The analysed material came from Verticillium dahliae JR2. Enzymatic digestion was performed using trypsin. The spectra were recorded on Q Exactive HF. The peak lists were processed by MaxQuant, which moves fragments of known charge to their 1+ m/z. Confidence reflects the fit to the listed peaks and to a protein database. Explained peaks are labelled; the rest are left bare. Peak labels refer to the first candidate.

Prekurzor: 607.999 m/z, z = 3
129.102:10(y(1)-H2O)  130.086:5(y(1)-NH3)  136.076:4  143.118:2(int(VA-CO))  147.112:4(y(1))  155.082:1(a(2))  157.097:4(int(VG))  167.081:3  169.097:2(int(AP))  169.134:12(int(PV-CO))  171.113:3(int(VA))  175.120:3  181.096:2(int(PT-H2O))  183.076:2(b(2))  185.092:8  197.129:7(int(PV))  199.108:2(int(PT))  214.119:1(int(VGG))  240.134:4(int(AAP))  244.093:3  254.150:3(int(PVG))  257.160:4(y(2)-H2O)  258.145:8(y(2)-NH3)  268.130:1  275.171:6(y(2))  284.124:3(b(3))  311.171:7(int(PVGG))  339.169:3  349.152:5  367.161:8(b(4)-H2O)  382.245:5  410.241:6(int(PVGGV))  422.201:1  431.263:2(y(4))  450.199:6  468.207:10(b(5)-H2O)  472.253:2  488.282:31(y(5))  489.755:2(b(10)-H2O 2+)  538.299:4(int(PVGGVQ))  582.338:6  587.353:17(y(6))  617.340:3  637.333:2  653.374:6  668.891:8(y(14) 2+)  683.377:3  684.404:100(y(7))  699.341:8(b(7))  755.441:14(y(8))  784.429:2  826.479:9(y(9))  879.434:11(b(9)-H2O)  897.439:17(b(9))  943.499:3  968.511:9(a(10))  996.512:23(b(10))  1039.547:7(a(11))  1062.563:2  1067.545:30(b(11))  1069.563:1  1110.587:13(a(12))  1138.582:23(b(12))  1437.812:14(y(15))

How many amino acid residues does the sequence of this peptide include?
19 residues.

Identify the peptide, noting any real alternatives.
(pyro)-QATTTGRPTVAAPVGGVQK
How sure: 99%

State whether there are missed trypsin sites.
Zero missed sites.

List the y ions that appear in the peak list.
y1, y2, y4, y5, y6, y7, y8, y9, y14 and y15.

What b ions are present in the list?
b2, b3, b7, b9, b10, b11 and b12.

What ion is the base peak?
The signal at m/z 684.404 corresponds to y(7), namely the last 7 residues (PVGGVQK), charge 1+.